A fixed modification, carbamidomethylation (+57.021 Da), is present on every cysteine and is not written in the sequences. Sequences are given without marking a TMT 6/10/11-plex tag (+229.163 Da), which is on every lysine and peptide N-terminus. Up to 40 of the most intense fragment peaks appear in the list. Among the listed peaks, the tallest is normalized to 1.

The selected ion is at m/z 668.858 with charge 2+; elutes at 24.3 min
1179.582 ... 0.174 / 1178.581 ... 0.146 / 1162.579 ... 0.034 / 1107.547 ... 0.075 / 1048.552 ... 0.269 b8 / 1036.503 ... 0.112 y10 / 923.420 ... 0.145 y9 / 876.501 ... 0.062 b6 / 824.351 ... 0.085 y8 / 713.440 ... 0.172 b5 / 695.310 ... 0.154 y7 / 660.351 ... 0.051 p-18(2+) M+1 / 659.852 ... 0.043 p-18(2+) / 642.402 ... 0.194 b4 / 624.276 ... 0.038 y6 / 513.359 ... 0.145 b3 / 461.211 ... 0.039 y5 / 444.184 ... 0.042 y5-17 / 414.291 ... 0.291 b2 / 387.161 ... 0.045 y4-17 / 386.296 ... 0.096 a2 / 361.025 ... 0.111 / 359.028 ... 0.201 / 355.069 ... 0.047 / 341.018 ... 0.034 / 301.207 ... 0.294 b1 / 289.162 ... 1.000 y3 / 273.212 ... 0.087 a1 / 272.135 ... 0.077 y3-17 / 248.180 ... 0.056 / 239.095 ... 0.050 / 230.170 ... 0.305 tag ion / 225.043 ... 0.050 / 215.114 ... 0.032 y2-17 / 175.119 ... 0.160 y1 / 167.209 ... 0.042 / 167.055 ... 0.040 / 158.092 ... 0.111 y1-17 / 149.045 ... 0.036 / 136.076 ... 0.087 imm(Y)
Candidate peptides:
#1 AIVEAYGDGGR: 99%
Formula: C55[13C]4H94N15[15N]O19; Monoisotopic mass: 1335.6986 Da; Matched intensity: 79%; Bond coverage: 8 of 10; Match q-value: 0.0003; Observed mass: 1335.701 Da

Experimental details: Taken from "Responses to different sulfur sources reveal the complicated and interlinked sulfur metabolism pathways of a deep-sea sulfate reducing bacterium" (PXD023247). The specimen is from Oceanidesulfovibrio marinus. Experimental condition: run type: fraction series; strain: CS1; material: cells. The protein sample was treated with trypsin for digestion. Instrument: Q Exactive Plus, HCD.